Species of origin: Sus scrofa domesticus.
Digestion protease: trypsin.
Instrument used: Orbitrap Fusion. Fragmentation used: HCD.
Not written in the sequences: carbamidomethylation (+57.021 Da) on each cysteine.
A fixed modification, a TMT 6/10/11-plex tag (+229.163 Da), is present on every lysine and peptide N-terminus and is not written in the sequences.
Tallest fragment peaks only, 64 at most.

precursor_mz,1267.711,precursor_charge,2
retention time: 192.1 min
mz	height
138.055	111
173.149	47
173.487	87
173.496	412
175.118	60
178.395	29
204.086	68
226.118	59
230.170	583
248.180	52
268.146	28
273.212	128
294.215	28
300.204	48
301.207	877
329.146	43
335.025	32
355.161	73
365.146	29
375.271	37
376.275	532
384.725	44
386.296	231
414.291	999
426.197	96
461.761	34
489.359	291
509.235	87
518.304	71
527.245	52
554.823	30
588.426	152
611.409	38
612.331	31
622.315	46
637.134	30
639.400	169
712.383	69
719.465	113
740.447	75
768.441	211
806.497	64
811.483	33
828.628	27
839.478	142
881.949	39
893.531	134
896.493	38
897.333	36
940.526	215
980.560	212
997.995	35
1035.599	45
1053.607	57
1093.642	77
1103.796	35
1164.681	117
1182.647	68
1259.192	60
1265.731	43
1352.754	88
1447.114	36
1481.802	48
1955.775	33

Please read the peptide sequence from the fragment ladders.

With a charge of 2+, the precursor at m/z 1267.711 amounts to 2533.407 Da as a neutral molecule.

y series, read from the C-terminus, beginning at water plus a proton (19.018):
y1 376.275: +357.257 = K(+229.16)
y2 489.359: +113.084 = L/I
y3 588.426: +99.067 = V
y4 719.465: +131.039 = M
y5 806.497: +87.032 = S
y6 893.531: +87.034 = S
y7 980.560: +87.029 = S
y8 1093.642: +113.082 = L/I
y9 1164.681: +71.039 = A
y10 1265.731: +101.050 = T
y11 1352.754: +87.023 = S
y12 1481.802: +129.048 = E
What remains between the final y ion and the whole peptide (MH+)? 1052.61 = an unread stretch

In the b series, reading runs from the N-terminus and begins at a proton (1.007):
b1 301.207: +300.200 = A with the terminal +229.16
b2 414.291: +113.084 = L/I
b4 639.400: +225.109 = tentatively P + Q, order unknown
b5 768.441: +129.041 = E
b6 839.478: +71.037 = A
b7 940.526: +101.048 = T
b8 1053.607: +113.081 = L/I
b9 1182.647: +129.040 = E

Together the steps give AL[gap 225.109]EATLESTALSSSMVLK, with each open stretch written as its mass. L = Leu or Ile.

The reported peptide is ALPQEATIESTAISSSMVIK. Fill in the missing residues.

PQ weighs 225.111, for the gap of 225.109.
The whole peptide comes to 2533.408 Da, against 2533.407 measured.

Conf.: 99%
Ions assigned: 376.28 [y1], 489.36 [y2], 588.43 [y3], 719.47 [y4], 806.50 [y5], 893.53 [y6], 980.56 [y7], 1093.64 [y8], 1164.68 [y9], 1265.73 [y10], 1352.75 [y11], 1481.80 [y12], 301.21 [b1], 414.29 [b2], 639.40 [b4], 768.44 [b5], 839.48 [b6], 940.53 [b7], 1053.61 [b8], 1182.65 [b9], 1035.60 [b8-H2O], 273.21 [a1], 386.30 [a2], 611.41 [a4], 740.45 [a5], 811.48 [a6], 1259.19 [prec-NH3++], 226.12 [internal PQ], 329.15 [internal QEA], 355.16 [internal PQE], 426.20 [internal PQEA], 527.25 [internal PQEAT], 230.17 [cleaved tag]